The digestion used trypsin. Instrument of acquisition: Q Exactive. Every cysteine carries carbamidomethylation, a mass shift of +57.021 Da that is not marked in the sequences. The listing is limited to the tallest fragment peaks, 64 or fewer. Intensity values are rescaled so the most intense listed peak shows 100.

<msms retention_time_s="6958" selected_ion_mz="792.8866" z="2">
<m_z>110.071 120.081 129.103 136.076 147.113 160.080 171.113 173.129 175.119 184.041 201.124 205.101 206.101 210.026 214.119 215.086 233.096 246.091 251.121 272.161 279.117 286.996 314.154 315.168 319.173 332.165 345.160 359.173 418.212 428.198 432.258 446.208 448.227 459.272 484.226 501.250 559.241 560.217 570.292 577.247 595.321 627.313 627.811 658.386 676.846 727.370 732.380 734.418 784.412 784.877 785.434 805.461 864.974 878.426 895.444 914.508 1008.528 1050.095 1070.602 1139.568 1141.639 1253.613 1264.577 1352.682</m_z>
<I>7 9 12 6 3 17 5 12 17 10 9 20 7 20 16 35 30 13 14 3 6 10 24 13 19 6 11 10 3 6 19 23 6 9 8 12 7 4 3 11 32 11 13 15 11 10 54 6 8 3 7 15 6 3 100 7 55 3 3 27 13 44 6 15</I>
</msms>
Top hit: MTVNMIYHYLGSR, 0.99
PTMs: none; Molecular formula: C70H109N19O19S2; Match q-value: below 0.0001; Order taken from the database: G11-S12
Peak identities: imm H = 110.07, imm Y = 136.08, internal LG = 171.11, internal TV-CO = 173.13, y1 = 175.12, internal TV = 201.12, a2 = 205.10, internal VN = 214.12, b2-H2O = 215.09, b2 = 233.10, internal NM = 246.09, b3-H2O = 314.15, internal TVN = 315.17, y3 = 319.17, b3 = 332.17, internal VNM = 345.16, internal NMI = 359.17, a4 = 418.21, b4-H2O = 428.20, y4 = 432.26, b4 = 446.21, y7^2 = 448.23, b5-H2O = 559.24, b5-NH3 = 560.22, y9^2 = 570.29, b5 = 577.25, y5 = 595.32, y10^2 = 627.31, y10^2+i = 627.81, y11^2 = 676.85, y12^2 = 727.37, y6 = 732.38, y7-NH3 = 878.43, y7 = 895.44, y8 = 1008.53, y9 = 1139.57, y10 = 1253.61, y11 = 1352.68